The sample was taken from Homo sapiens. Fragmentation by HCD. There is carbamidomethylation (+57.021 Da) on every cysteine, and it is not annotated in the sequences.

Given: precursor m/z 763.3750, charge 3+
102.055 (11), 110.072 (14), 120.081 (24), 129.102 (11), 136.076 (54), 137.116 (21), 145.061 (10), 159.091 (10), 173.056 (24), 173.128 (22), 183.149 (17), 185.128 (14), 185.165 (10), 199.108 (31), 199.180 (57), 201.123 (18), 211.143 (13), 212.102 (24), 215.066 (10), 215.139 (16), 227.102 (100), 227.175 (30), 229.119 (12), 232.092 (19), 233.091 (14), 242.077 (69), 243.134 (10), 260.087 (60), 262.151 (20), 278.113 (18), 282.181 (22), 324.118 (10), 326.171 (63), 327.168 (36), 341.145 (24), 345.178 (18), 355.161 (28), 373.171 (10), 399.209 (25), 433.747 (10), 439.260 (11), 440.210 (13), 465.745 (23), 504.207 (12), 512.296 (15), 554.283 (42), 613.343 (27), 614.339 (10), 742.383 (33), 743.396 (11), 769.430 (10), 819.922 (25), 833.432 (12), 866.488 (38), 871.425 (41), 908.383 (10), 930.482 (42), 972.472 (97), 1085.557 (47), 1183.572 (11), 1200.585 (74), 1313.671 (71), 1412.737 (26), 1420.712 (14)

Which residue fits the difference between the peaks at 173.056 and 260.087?
Spacing 87.031 -> serine (S), residue mass 87.032.

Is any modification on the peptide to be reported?
Yes; deamidation on N1.

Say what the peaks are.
{"y2": 262.151, "y3": 399.209, "y4": 512.296, "y5": 613.343, "y6": 742.383, "y7": 871.425, "y8": 972.472, "y9": 1085.557, "y10": 1200.585, "y11": 1313.671, "y12": 1412.737, "y14^2": 819.922, "b2": 173.056, "b3": 260.087, "b4": 373.171, "b3-H2O": 242.077, "b4-H2O": 355.161, "a2": 145.061, "a3": 232.092, "a4": 345.178, "SI-CO internal": 173.128, "PE-CO internal": 199.108, "SI internal": 201.123, "NP internal": 212.102, "IT internal": 215.139, "PE internal": 227.102, "EV internal": 229.119, "YN internal": 278.113, "PEV internal": 326.171, "NPE internal": 341.145, "YNPE internal": 504.207, "PEVLD internal": 554.283, "imm. E": 102.055, "imm. H": 110.072, "imm. Y": 136.076}

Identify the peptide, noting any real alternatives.
1. N[Deamidated]GSIYNPEVLDITEETLHSR (0.99)